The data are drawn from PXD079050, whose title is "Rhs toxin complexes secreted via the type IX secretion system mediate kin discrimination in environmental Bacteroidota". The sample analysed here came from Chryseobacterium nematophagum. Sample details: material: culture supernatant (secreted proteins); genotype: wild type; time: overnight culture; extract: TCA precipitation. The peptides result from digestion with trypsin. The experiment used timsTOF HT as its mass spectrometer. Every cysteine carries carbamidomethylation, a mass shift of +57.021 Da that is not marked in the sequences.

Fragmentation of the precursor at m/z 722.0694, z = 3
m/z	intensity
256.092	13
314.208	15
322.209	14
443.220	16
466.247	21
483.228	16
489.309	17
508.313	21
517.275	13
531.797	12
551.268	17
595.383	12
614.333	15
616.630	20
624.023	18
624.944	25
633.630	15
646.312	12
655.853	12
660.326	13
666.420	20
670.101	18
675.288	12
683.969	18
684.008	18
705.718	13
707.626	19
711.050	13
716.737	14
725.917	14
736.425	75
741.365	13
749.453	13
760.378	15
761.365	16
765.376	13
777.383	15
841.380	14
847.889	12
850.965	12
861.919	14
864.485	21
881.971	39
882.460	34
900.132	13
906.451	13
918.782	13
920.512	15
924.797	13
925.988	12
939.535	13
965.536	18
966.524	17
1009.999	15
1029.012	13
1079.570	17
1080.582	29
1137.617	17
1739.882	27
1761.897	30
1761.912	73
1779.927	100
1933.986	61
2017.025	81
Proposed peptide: LVTAPLANGTFNTQDLTLFK
Confidence: 0.90
Modified residues: none; Molecular formula: C99H158N24O30; Calculated mass: 2163.1576 Da; Error: +13.3 ppm; Intensity explained: 29%; Neutral mass: 2163.186 Da; Order not fixed by the main ion series: L1-T3, P5-L6, N8-F11, D15-L16, T17-K20
Identified fragments: 508.31 y4 | 736.43 y6 | 864.49 y7 | 965.54 y8 | 1079.57 y9 | 1779.93 y16 | 925.99 y17^2 | 314.21 b3 | 595.38 b6 | 666.42 b7 | 741.37 y13-17^2 | 1761.91 y16-18